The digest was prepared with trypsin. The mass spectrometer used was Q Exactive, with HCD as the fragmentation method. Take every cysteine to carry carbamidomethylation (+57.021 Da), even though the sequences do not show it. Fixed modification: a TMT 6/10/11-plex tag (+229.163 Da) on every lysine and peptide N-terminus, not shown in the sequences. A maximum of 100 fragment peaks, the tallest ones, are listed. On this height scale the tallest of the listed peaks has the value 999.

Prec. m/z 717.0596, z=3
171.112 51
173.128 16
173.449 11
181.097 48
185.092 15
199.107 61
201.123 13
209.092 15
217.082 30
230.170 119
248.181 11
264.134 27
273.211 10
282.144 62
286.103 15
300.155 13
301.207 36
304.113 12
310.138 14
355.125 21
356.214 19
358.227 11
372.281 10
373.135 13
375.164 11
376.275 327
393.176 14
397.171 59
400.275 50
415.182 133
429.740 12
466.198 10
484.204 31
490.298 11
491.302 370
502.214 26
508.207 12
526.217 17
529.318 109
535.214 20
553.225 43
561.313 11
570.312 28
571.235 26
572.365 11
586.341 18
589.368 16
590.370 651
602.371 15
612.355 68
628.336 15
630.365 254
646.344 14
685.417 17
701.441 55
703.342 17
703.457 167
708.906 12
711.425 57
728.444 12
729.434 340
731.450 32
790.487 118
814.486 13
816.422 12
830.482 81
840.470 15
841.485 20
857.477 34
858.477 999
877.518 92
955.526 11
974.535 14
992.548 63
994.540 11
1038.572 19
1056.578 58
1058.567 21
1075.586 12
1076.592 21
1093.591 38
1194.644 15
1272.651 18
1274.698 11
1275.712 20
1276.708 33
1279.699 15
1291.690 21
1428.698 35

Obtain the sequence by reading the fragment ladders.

Since the precursor at m/z 717.0596 has charge 3+, its neutral mass is 2148.157 Da.

Starting from water plus a proton (19.018), the y series reads from the C-terminus:
y1 376.275: +357.257 = K(+229.16)
y2 491.302: +115.027 = D
y3 590.370: +99.068 = V
y4 703.457: +113.087 = L/I
y5 790.487: +87.030 = S
y6 877.518: +87.031 = S
y7 992.548: +115.030 = D
y8 1093.591: +101.043 = T
y9 1194.644: +101.053 = T
y10 1291.690: +97.046 = P
Subtract the last y ion from the whole peptide (MH+): 857.47 = an unresolved gap

b ladder, starting at 1.007 for a proton, read from the N-terminus:
b1 301.207: +300.200 = A with the terminal +229.16
b2 400.275: +99.068 = V
b3 529.318: +129.043 = E
b4 630.365: +101.047 = T
b5 729.434: +99.069 = V
b6 858.477: +129.043 = E
b7 955.526: +97.049 = P
b8 1056.578: +101.052 = T
b10 1272.651: +216.073 = a gap that fits D + T, or E + S (order open)

AVETVEPTTDSSIVDK is the matched peptide, and its calculated mass is 2148.157 Da. Caveat: nothing in these steps tells L from I.

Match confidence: almost certain, 99%
Identified fragments: 858.477 b(6)+; 590.370 y(3)+; 491.302 y(2)+; 729.434 b(5)+; 376.275 y(1)+; 630.365 b(4)+; 703.457 y(4)+; 415.182 internal-PTTD; 230.170 tag ion; 790.487 y(5)+; 529.318 b(3)+; 877.518 y(6)+; 830.482 a(6)+; 612.355 b(4)-H2O+; 992.548 y(7)+; 282.144 internal-PTT-H2O; 199.107 internal-PT; 1056.578 b(8)+; 711.425 b(5)-H2O+; 701.441 a(5)+; 171.112 internal-PT-CO; 400.275 b(2)+; 181.097 internal-PT-H2O; 1093.591 y(8)+; 301.207 b(1)+; 1428.698 b(12)-H2O+; 217.082 internal-TD; 502.214 internal-PTTDS; 1291.690 y(10)+; 1038.572 b(8)-H2O+; 1272.651 b(10)+; 173.128 internal-TV-CO; 840.470 b(6)-H2O+; 286.103 internal-TDS-H2O; 1194.644 y(9)+; 602.371 a(4)+; 974.535 y(7)-H2O+; 646.344 y(10)++; 300.155 internal-PTT; 201.123 internal-TV; 1075.586 y(8)-H2O+; 304.113 internal-TDS; 955.526 b(7)+; 572.365 y(3)-H2O+; 273.211 a(1)+; 372.281 a(2)+